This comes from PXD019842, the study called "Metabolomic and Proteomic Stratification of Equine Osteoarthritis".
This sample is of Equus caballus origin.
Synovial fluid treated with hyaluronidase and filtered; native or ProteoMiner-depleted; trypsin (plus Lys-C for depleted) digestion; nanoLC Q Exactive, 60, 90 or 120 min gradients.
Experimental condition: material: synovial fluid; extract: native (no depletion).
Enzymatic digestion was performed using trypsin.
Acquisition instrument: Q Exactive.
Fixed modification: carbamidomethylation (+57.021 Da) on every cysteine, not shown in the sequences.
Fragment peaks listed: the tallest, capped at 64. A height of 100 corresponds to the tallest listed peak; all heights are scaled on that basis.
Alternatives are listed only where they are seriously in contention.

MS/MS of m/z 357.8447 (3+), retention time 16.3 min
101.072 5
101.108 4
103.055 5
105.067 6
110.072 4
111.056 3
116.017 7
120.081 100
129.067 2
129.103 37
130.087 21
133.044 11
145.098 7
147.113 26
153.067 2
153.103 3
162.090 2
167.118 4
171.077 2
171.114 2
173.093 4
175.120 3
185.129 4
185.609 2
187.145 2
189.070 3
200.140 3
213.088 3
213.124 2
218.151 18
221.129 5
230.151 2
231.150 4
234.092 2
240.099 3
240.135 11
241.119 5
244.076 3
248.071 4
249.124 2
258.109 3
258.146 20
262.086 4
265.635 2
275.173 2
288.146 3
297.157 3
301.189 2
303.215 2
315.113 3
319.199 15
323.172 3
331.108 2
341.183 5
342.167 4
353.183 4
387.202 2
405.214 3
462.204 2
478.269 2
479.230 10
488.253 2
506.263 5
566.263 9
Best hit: KETFSCTAK
ID confidence: 0.99
Molecular formula: C45H74N12O16S; Precursor mass error: +5.2 ppm; Share of listed intensity explained: 77%; Order taken from the database: K1-E2, T3-F4
Matched peaks:
147.113,y1
218.151,y2
319.199,y3
479.230,y4
566.263,y5
258.146,b2
506.263,b4
129.103,y1-18
130.087,y1-17
200.140,y2-18
301.189,y3-18
462.204,y4-17
240.135,b2-18
241.119,b2-17
341.183,b3-18
342.167,b3-17
488.253,b4-18
288.146,b5-18^2
101.108,a1
230.151,a2
478.269,a4
145.098,internal-TA-28
173.093,internal-TA
221.129,internal-TF-28
234.092,internal-CT-28
244.076,internal-CT-18
248.071,internal-SC
249.124,internal-TF
262.086,internal-CT
120.081,immonium F
133.044,immonium C(cam)